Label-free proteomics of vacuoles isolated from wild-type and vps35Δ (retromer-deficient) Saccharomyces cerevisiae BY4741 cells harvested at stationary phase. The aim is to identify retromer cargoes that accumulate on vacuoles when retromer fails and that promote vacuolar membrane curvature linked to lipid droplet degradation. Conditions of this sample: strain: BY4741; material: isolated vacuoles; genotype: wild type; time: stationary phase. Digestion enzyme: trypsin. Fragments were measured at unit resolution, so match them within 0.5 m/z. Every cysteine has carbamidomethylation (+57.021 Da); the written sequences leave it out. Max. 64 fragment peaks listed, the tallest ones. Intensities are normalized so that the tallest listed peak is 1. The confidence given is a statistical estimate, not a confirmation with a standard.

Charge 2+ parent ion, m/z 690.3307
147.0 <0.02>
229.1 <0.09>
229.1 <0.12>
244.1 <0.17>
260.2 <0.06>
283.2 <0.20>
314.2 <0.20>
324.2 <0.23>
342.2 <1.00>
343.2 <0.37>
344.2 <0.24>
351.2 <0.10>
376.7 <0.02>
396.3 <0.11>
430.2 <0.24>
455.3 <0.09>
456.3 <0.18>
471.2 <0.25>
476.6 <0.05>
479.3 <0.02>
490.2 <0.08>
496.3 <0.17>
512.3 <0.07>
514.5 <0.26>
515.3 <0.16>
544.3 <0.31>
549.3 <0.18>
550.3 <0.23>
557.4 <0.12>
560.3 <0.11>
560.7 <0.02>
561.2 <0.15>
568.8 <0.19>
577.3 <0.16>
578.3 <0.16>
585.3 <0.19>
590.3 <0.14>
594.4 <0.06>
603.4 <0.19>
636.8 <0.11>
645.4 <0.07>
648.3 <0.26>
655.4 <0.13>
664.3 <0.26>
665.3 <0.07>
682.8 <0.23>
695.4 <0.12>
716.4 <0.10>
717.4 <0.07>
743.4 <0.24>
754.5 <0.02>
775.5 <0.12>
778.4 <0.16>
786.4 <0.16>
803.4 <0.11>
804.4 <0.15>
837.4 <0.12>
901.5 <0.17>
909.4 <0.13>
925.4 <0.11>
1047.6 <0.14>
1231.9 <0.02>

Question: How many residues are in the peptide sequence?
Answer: Residue count: 12.

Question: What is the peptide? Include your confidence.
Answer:
1. NNILFNSPFNEA: near certain

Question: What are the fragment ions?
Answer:
* 342.2 = b3
* 664.3 = y6
* 324.2 = b3-H2O
* 314.2 = a3
* 585.3 = b5-NH3
* 778.4 = y7
* 786.4 = b7-NH3
* 577.3 = y5
* 1047.6 = b9
* 229.1 = b2
* 803.4 = b7
* 925.4 = y8
* 560.3 = y5-NH3
* 716.4 = b6
* 455.3 = b4
* 665.3 = y6 13C